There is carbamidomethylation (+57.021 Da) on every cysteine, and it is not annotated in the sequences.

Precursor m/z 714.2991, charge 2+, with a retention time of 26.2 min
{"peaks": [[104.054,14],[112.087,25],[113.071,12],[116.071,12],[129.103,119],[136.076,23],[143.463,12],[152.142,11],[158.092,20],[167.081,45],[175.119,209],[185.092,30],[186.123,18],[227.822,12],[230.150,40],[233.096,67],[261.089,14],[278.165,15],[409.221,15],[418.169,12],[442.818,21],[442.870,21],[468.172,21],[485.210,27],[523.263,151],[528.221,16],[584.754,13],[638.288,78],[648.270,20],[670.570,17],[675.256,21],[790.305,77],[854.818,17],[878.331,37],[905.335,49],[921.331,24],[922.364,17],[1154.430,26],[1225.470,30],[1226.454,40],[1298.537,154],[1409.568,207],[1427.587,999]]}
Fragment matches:
175.119  y1 +R
409.221  y3 +YA
523.263  y4 +N
638.288  y5 +D
1298.537  y10
261.089  b2 +EM
790.305  b6
905.335  b7 +D
158.092  y1-NH3
921.331  y7-NH3
233.096  a2
1427.587  precursor
104.054  imm. M
112.087  imm. R-NH3
136.076  imm. Y
Plausible peptides: {"EMTKYDDNYAR and a sodium ion in place of a proton (+21.982 Da), position not fixed by the fragments": "90%"}
Observed mass: 1426.584 Da

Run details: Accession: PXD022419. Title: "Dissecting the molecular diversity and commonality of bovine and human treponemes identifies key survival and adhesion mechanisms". Proteolytic enzyme: trypsin. Data acquired on Q Exactive.